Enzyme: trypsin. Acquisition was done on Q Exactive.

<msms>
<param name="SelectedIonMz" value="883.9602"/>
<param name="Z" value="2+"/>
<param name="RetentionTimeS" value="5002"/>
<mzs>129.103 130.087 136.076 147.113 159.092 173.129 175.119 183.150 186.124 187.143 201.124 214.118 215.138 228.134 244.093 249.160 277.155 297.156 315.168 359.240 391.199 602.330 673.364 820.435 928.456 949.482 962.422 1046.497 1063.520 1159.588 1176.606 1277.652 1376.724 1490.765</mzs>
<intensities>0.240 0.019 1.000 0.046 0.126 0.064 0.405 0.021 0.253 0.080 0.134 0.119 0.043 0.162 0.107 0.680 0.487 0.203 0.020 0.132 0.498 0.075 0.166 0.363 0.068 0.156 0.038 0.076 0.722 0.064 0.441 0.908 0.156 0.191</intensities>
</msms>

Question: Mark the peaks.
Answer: 175.119 is y1 +R, 359.240 is y3 +AL, 602.330 is y5 +NE, 673.364 is y6 +A, 820.435 is y7 +F, 949.482 is y8 +E, 1063.520 is y9 +N, 1176.606 is y10 +I, 1277.652 is y11 +T, 1376.724 is y12 +V, 1490.765 is y13 +N, 277.155 is b2 +YL, 391.199 is b3 +N, 1046.497 is y9-NH3, 1159.588 is y10-NH3, 249.160 is a2, 173.129 is internal VT-CO, 186.124 is internal NV-CO, 187.143 is internal TI-CO, 201.124 is internal VT, 214.118 is internal NV, 215.138 is internal TI, 228.134 is internal LN, 244.093 is internal NE, 297.156 is internal NVT-H2O, 315.168 is internal NVT, 136.076 is imm Y

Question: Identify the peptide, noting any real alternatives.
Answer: {"YLNVTINEFANEALR": "high, 99%"}

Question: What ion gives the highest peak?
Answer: m/z 136.076 = imm Y; the immonium ion of tyrosine.

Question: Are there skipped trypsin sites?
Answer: None.

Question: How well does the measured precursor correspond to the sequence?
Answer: From the calculated m/z, 883.9572, an error of +3.4 ppm follows.